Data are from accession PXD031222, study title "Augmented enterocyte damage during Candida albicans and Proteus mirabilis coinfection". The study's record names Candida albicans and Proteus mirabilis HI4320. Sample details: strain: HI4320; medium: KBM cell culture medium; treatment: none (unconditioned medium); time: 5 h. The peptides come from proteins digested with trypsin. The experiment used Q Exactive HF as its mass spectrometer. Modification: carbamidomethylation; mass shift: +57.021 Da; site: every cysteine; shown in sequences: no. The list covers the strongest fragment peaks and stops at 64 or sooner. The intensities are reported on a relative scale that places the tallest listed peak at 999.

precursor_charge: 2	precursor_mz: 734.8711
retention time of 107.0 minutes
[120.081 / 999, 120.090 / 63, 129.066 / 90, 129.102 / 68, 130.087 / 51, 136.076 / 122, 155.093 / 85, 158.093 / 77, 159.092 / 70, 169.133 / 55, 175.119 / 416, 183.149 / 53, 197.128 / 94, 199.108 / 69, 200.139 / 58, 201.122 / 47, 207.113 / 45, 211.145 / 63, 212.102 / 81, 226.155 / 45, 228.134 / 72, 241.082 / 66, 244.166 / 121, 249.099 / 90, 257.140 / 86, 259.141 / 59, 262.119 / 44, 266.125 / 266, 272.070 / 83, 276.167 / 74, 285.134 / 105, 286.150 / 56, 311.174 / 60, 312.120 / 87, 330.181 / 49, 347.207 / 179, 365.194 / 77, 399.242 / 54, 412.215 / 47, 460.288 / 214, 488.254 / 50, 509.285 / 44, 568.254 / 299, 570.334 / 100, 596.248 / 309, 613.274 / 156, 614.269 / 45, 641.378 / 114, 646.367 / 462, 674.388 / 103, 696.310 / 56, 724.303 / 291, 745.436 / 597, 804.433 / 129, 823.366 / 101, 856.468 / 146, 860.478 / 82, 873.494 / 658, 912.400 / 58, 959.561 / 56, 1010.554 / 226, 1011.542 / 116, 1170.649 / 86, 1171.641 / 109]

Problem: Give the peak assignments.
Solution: 175.119 (y1) | 276.167 (y2) | 347.207 (y3) | 460.288 (y4) | 646.367 (y5) | 745.436 (y6) | 873.494 (y7) | 1010.554 (y8) | 241.082 (b2) | 312.120 (b3) | 596.248 (b5) | 724.303 (b6) | 823.366 (b7) | 158.093 (y1-NH3) | 259.141 (y2-NH3) | 330.181 (y3-NH3) | 856.468 (y7-NH3) | 568.254 (a5) | 696.310 (a6) | 200.139 (int. QV-CO) | 228.134 (int. QV) | 257.140 (int. FH-CO) | 266.125 (int. HQ) | 285.134 (int. FH) | 365.194 (int. HQV) | 399.242 (int. VWL) | 120.081 (imm(F)) | 159.092 (imm(W))

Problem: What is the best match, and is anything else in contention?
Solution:
#1 (pyro)-QEAFHQVWLATR - confident

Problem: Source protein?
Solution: Iron-sulfur cluster assembly protein CyaY (cyaY, B4F1X5, Proteus mirabilis), residues 56 to 67.

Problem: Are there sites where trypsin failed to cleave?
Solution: No, none.

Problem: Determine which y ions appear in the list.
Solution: y1, y2, y3, y4, y5, y6, y7 and y8.